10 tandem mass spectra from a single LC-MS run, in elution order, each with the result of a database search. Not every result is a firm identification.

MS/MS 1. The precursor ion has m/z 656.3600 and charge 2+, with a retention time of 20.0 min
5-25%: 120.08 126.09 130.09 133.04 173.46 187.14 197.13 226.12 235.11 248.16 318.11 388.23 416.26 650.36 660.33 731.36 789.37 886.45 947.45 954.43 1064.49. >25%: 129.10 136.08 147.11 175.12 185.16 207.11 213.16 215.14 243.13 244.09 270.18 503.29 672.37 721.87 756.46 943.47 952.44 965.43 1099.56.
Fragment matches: 175.12 y1; 185.16 a2; 213.16 b2; 270.18 b3; 388.23 y3; 886.45 y9; 943.47 y10; 1099.56 y12
Potential peptides:
- VIGVGGGGNNVVNR: 0.90
Molecular formula: C54H94N20O18
Monoisotopic mass: 1310.7055 Da
Precursor error: -0.0 ppm
Intensity explained: 27%
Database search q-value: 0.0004
Measured neutral mass: 1310.705 Da

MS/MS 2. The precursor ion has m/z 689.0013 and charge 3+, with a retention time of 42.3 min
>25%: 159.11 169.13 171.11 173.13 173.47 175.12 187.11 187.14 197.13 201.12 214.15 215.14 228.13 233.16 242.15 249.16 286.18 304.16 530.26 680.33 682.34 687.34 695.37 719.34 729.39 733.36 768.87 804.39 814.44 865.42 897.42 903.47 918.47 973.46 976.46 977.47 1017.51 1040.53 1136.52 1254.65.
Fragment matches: 171.11 b2; 175.12 y1; 242.15 int(AVA); 304.16 y2; 530.26 y4; 687.34 y12-CH4SO^2; 719.34 y12^2; 729.39 y6; 768.87 y13^2; 804.39 y14^2; 865.42 y16-CH4SO^2; 897.42 y16^2; 976.46 y18^2
Potential peptides:
- LGTGEAVAFDM(ox)IDKAPEER: 0.99
Molecular formula: C88H141N23O32S
Monoisotopic mass: 2063.9834 Da
Precursor error: -0.6 ppm
Intensity explained: 33%
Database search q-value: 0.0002
Measured neutral mass: 2063.982 Da

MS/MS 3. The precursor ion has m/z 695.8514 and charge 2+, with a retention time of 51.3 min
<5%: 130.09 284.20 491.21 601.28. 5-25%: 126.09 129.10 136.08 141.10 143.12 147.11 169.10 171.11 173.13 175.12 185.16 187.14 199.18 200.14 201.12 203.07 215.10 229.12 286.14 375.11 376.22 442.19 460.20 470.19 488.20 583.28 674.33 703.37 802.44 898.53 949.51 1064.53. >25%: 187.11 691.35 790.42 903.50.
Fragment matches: 143.12 int(GL-CO); 171.11 int(GL); 175.12 y1; 203.07 b2; 284.20 int(GLI); 286.14 int(DGL); 375.11 b4; 460.20 a5; 470.19 b5-H2O; 488.20 b5; 601.28 b6; 674.33 y7-NH3; 691.35 y7; 790.42 y8; 903.50 y9
Potential peptides:
- DSDGLIVPGGFGTR: 0.90
Molecular formula: C60H95N17O21
Monoisotopic mass: 1389.6888 Da
Precursor error: -0.4 ppm
Intensity explained: 57%
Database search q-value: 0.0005
Measured neutral mass: 1389.688 Da

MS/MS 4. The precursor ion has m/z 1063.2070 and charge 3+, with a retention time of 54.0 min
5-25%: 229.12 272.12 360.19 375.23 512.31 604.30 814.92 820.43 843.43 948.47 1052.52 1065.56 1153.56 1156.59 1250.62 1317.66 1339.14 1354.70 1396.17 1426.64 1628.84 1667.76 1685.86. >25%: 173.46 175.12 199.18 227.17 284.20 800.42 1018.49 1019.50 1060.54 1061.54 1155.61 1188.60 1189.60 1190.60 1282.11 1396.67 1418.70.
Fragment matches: 175.12 y1; 199.18 a2; 227.17 b2; 284.20 b3; 512.31 b5; 1155.61 y11; 1156.59 b23-H2O^2; 1282.11 y25^2; 1396.17 y27^2; 1396.67 y27^2 iso1
Potential peptides:
- IIGIDLGTTNSC(cam)VAVM(ox)EGGKPTVIANQEGAR: 0.60
- anything else: 0.40
Measured neutral mass: 3186.599 Da

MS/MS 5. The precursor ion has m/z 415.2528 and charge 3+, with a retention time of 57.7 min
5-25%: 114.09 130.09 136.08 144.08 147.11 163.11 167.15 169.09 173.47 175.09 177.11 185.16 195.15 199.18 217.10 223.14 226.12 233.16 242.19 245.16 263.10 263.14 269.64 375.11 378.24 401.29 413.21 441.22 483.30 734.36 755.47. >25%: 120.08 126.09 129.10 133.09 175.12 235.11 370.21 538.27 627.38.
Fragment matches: 120.08 F immonium; 175.12 y1; 235.11 a2; 263.10 b2; 378.24 y6^2; 401.29 y3; 627.38 y5; 755.47 y6
Potential peptides:
- DFLLKPELLR: 0.70
- anything else: 0.30
Measured neutral mass: 1242.737 Da

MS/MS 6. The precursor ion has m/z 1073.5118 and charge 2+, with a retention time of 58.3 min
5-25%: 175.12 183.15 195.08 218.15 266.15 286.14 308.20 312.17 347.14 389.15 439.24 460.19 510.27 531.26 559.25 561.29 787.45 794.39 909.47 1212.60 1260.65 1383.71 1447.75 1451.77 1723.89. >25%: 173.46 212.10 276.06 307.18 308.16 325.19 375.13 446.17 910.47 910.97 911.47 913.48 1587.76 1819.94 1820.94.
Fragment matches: 218.15 y2; 276.06 b2; 286.14 int(DVA); 347.14 a3; 375.13 b3; 446.17 b4; 531.26 a5; 559.25 b5; 561.29 y5; 787.45 y7; 794.39 y14^2; 1587.76 y14
Potential peptides:
- C(cam)DVALPC(cam)ATQNELLIDDAK: 0.90
Molecular formula: C89H148N24O33S2
Monoisotopic mass: 2145.0082 Da
Precursor error: +0.4 ppm
Intensity explained: 33%
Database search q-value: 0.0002
Measured neutral mass: 2145.009 Da

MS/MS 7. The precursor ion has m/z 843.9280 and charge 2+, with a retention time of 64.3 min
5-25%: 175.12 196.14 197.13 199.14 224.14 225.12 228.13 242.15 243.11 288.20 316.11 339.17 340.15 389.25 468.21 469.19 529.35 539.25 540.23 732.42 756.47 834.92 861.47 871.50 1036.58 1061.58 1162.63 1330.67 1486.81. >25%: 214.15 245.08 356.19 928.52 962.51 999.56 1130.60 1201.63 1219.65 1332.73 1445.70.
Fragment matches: 175.12 y1; 214.15 a2; 224.14 b2-H2O; 225.12 b2-NH3; 242.15 b2; 245.08 int(DE); 288.20 y2; 316.11 int(DEA); 339.17 b3-H2O; 340.15 b3-NH3; 468.21 b4-H2O; 469.19 b4-NH3; 529.35 y5; 539.25 b5-H2O; 540.23 b5-NH3; 756.47 y7; 834.92 precursor-H2O^2; 871.50 y8; 928.52 y9; 999.56 y10; 1130.60 y11; 1201.63 y12; 1330.67 y13; 1445.70 y14
Potential peptides:
- QLDEAMAGDNIGALLR: 0.99
Molecular formula: C70H119N21O25S
Monoisotopic mass: 1685.8407 Da
Precursor error: +0.5 ppm
Intensity explained: 61%
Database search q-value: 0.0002
Measured neutral mass: 1685.841 Da
Further peaks fit a co-eluting peptide: LNQIGTVTETLETIR/2 at m/z 844.47, with 228.13 b2; 356.19 b3; 389.25 y3; 732.42 y6; 861.47 y7; 962.51 y8; 1061.58 y9; 1162.63 y10; 1219.65 y11; 1332.73 y12

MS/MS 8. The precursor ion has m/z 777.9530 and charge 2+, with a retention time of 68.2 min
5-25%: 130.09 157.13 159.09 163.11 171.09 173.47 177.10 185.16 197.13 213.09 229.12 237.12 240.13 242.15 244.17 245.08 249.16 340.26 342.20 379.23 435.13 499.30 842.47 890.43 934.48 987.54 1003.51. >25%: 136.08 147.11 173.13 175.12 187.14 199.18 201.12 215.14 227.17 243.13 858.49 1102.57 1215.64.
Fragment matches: 130.09 y1-NH3; 147.11 y1; 199.18 a2; 227.17 b2; 340.26 b3; 342.20 int(ILD); 858.49 y8; 987.54 y9; 1102.57 y10; 1215.64 y11
Potential peptides:
- LLILDEPTAVLTEK: 0.90
Molecular formula: C71H123N15O23
Monoisotopic mass: 1553.8916 Da
Precursor error: -0.1 ppm
Intensity explained: 35%
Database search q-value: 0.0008
Measured neutral mass: 1553.891 Da

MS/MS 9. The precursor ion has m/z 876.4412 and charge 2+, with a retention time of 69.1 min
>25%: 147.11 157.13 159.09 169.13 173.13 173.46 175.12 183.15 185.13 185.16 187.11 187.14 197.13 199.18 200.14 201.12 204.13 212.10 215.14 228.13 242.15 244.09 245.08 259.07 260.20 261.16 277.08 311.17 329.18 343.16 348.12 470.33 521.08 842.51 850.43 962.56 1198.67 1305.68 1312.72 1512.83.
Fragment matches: 147.11 y1; 259.07 b2-H2O; 277.08 b2; 348.12 b3; 962.56 y8; 1305.68 y11
Potential peptides:
- M(ox)EAVLDDPYILITDK: 0.90
Molecular formula: C78H126N16O27S
Monoisotopic mass: 1750.8699 Da
Precursor error: -1.2 ppm
Intensity explained: 17%
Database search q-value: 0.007
Measured neutral mass: 1750.868 Da

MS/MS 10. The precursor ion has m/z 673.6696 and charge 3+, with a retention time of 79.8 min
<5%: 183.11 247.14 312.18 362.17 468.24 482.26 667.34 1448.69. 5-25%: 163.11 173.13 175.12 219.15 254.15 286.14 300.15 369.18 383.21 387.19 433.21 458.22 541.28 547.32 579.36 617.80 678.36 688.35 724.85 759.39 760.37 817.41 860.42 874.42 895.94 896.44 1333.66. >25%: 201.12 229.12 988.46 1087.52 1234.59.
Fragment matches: 175.12 y1; 201.12 a2; 219.15 int(VF-CO); 229.12 b2; 247.14 int(VF); 286.14 int(ADV); 300.15 b3; 312.18 y2; 362.17 int(DVF); 369.18 b4-H2O; 383.21 y3; 387.19 b4; 433.21 int(ADVF); 482.26 b5-H2O; 541.28 y5; 617.80 y11^2; 667.34 y12^2; 688.35 y6; 724.85 y13^2; 759.39 y7; 760.37 y14^2; 860.42 y16^2; 874.42 y8; 895.94 y17^2; 896.44 y17^2 iso1; 988.46 y9; 1087.52 y10; 1234.59 y11; 1333.66 y12; 1448.69 y13
Potential peptides:
- DLASIADVFVNDAFGTAHR: 0.99
Molecular formula: C89H135N25O29
Monoisotopic mass: 2017.9858 Da
Precursor error: +0.6 ppm
Intensity explained: 87%
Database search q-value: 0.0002
Measured neutral mass: 2017.987 Da

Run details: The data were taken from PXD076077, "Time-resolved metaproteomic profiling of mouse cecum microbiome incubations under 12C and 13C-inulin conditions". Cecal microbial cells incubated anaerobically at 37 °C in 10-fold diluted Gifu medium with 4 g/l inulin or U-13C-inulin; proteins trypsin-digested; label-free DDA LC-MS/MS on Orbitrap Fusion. The digestion used trypsin. The instrument in this experiment was Orbitrap Fusion; ions were fragmented by HCD.